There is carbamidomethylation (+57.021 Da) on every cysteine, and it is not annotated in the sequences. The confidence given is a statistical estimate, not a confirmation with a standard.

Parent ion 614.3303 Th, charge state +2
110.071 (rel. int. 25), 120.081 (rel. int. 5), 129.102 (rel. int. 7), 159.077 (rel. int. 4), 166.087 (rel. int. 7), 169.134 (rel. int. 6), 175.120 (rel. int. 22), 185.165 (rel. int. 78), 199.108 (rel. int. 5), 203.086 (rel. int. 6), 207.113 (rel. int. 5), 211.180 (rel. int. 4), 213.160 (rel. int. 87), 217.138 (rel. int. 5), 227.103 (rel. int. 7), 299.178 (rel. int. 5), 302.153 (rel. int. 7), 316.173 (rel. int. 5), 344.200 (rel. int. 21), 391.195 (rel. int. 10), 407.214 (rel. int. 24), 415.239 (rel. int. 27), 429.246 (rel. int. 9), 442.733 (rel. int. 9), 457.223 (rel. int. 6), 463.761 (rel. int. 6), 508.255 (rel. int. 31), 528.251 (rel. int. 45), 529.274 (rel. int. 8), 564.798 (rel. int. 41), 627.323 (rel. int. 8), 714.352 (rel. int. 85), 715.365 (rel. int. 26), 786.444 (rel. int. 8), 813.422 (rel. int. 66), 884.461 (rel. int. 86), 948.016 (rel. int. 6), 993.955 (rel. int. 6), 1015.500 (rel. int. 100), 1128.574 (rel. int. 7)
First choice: VLMAVSVHSER, confident, 99%
Mods: none
Elemental formula: C52H90N16O16S
Error: +1.6 ppm
Explained intensity: 85%
Order taken from the database: S9-E10
Marked peaks: Imm-H at 110.07, y1 at 175.12, a2 at 185.17, MA internal at 203.09, b2 at 213.16, MAV internal at 302.15, b3 at 344.20, y3 at 391.20, y7²⁺ at 407.21, b4 at 415.24, y8²⁺ at 442.73, y9²⁺ at 508.26, y4 at 528.25, y10²⁺ at 564.80, y5 at 627.32, y6 at 714.35, y7 at 813.42, y8 at 884.46, y9 at 1015.50, y10 at 1128.57

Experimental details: Sample origin: Homo sapiens. Peptide fragmentation: HCD.